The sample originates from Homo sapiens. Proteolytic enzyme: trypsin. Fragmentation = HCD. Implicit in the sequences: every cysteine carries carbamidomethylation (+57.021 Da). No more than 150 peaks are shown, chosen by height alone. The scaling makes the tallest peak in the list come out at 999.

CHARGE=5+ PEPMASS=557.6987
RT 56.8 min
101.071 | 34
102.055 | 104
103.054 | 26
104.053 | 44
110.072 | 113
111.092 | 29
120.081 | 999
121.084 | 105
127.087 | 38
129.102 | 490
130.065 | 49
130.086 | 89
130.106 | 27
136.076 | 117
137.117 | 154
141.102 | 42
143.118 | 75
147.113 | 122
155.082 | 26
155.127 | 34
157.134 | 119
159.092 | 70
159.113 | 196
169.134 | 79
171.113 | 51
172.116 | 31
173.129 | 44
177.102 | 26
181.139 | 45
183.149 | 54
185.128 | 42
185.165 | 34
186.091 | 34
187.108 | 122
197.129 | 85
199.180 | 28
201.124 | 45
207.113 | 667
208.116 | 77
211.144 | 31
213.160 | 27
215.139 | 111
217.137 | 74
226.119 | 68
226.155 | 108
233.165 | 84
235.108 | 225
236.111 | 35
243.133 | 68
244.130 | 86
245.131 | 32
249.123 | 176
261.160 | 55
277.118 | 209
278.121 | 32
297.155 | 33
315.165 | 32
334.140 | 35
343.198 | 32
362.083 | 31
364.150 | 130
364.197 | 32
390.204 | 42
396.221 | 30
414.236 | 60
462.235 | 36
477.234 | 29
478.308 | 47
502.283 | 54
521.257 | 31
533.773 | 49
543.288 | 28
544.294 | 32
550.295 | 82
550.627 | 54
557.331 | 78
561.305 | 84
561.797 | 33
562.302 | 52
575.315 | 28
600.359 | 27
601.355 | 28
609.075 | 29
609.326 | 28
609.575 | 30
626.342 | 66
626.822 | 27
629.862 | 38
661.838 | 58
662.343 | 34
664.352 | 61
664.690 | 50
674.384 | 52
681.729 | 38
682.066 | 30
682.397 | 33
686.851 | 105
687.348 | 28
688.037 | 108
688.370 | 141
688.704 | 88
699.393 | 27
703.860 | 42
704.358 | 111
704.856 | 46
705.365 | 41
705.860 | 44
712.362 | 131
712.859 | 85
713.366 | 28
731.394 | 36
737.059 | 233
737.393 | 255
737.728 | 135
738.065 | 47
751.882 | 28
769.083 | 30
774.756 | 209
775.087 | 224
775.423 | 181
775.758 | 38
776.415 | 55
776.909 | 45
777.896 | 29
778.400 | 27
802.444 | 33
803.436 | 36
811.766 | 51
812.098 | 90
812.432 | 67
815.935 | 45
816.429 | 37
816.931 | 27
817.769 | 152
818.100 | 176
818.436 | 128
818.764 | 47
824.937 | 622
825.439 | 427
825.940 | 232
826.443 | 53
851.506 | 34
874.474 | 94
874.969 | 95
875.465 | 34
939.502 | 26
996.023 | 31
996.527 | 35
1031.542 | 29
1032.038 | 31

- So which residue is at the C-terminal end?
  K, lysine.

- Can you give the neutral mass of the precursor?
  It comes to 2783.457 Da, via (m/z − 1.00728) × 5.

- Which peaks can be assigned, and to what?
  147.113: y1
521.257: y5
561.797: y10++
661.838: y12++
712.362: y13++
776.415: y14++
824.937: y15++
550.295: y15+++
874.474: y16++
996.023: y18++
664.352: y18+++
1031.542: y19++
688.037: y19+++
737.059: y20+++
774.756: y21+++
817.769: y22+++
187.108: b2
129.102: y1-H2O
130.086: y1-NH3
315.165: y3-H2O
703.860: y13-NH3++
815.935: y15-H2O++
159.113: a2
334.140: int FAD
343.198: int DKV
364.150: int SFE
390.204: int FEL
414.236: int ADKV
462.235: int FADK
477.234: int SFEL
102.055: E immonium
120.081: F immonium
121.084: F immonium iso1
130.106: y1-H2O iso1
550.627: y15+++ iso1
662.343: y12++ iso1
664.690: y18+++ iso1
688.370: y19+++ iso1
688.704: y19+++ iso2
712.859: y13++ iso1
713.366: y13++ iso2
737.393: y20+++ iso1
737.728: y20+++ iso2
738.065: y20+++ iso3
775.087: y21+++ iso1
775.423: y21+++ iso2
775.758: y21+++ iso3
816.429: y15-H2O++ iso1
816.931: y15-H2O++ iso2
818.100: y22+++ iso1
818.436: y22+++ iso2
818.764: y22+++ iso3
825.439: y15++ iso1
825.940: y15++ iso2
826.443: y15++ iso3
874.969: y16++ iso1
875.465: y16++ iso2
996.527: y18++ iso1
1032.038: y19++ iso1

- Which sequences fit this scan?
    VSFELFADKVPKTAENFRALSTGEK: 0.99